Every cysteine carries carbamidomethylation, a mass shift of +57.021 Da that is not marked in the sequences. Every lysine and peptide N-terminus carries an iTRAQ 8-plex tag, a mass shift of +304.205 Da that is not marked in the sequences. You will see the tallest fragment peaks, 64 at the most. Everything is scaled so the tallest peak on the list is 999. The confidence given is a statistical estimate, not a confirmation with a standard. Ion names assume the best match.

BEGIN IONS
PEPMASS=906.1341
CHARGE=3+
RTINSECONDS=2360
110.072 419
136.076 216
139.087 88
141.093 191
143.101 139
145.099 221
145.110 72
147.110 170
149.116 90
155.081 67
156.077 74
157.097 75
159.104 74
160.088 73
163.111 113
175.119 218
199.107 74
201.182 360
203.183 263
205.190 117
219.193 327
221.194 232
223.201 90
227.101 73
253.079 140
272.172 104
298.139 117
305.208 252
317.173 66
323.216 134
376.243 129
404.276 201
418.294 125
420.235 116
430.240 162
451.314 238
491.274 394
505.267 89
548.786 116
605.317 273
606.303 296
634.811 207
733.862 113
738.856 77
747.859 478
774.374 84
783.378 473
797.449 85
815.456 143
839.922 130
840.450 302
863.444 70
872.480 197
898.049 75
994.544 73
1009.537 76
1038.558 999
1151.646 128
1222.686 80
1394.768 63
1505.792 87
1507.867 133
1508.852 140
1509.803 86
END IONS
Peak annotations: y1 +R (175.119); y2 +P (272.172); y4 +GT (430.240); y8 (840.450); y10 +PT (1038.558); y11 +L (1151.646); y12 +A (1222.686); y15 +GPE (1505.792); b1 +A (376.243); b2 +D (491.274); b3 +N (605.317); b5 +PL (815.456); b6 +G (872.480); b7 +H (1009.537); b7^2+ (505.267); b8^2+ +S (548.786); b9^2+ +D (606.303); b10^2+ +G (634.811); b12^2+ +PE (747.859); b13^2+ +A (783.378); b14^2+ +L (839.922); b5-18 (797.449); b12-18^2+ (738.856); b13-18^2+ (774.374); GP internal (155.081); PT internal (199.107); PE internal (227.101); PEA internal (298.139); H immonium (110.072)
Assignment: ADNPLGHSDGPEALPTPAIEGTPR
Confidence: high
Mods: only the fixed ones | Mass error: +1.2 ppm | Share of listed intensity explained: 55% | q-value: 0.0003 | Source protein: Uncharacterized protein (C7M84_016820, A0A423U9E9) | Stretches of unproven order: P4-L5, P11-E12, P15-T16, P17-E20, G21-T22

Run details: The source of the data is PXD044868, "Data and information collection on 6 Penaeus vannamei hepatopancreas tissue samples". The origin of the sample is Penaeus vannamei. Sample conditions: material: hepatopancreas; treatment: white spot syndrome virus infection; time: 12 h post infection. Protease: trypsin. Acquisition instrument: Q Exactive HF.